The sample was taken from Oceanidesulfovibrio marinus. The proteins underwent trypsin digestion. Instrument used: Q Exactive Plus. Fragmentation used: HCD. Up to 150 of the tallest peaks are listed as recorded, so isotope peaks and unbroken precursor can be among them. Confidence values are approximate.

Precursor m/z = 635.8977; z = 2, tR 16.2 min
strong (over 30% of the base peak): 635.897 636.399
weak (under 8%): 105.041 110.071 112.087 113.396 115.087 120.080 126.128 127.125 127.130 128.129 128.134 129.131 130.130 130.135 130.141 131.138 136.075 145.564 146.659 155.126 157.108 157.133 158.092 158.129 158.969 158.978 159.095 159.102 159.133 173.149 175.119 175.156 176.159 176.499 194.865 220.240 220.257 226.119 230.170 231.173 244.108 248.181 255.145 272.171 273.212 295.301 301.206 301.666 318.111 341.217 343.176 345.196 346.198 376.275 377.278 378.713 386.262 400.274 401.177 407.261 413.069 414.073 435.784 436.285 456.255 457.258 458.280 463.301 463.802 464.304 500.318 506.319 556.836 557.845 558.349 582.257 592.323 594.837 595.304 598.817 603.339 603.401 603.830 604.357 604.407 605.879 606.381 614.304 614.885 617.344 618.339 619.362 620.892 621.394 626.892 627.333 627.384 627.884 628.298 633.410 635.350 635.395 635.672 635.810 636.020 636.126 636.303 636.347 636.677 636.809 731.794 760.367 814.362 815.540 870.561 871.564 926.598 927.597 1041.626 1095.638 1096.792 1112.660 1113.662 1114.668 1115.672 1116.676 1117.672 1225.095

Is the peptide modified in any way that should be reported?
Yes, the peptide has a TMT 6/10/11-plex tag on the N-terminus and a TMT 6/10/11-plex tag on K3.

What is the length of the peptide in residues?
Residues: 7.

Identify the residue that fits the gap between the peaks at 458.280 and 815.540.
The spacing comes out at 357.260. That corresponds to lysine (K) with a TMT 6/10/11-plex tag, residue mass 357.258.

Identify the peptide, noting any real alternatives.
#1 (+229.16)-DLK(+229.16)PSPR - 85%

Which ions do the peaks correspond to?
mz,ion
635.90,p^2
463.80,y6^2
627.38,p-NH3^2
130.14,tag reporter
128.13,tag reporter
126.13,tag reporter
129.13,tag reporter
127.13,tag reporter
230.17,whole tag
130.14,tag reporter
131.14,tag reporter
627.88,p-NH3^2 M+1
464.30,y6^2 M+1
345.20,b1
175.12,y1
456.26,y4
626.89,p-H2O^2
815.54,b3
926.60,y6
272.17,y2
112.09,immonium R-NH3
128.13,tag reporter
255.15,y2-NH3
127.13,tag reporter
458.28,b2
457.26,y4 M+1
231.17,whole tag M+1
158.09,y1-NH3
927.60,y6 M+1
407.26,y5^2
500.32,b5^2
157.11,y1-H2O
346.20,b1 M+1
130.13,tag reporter

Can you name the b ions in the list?
b1, b2, b3 and b5.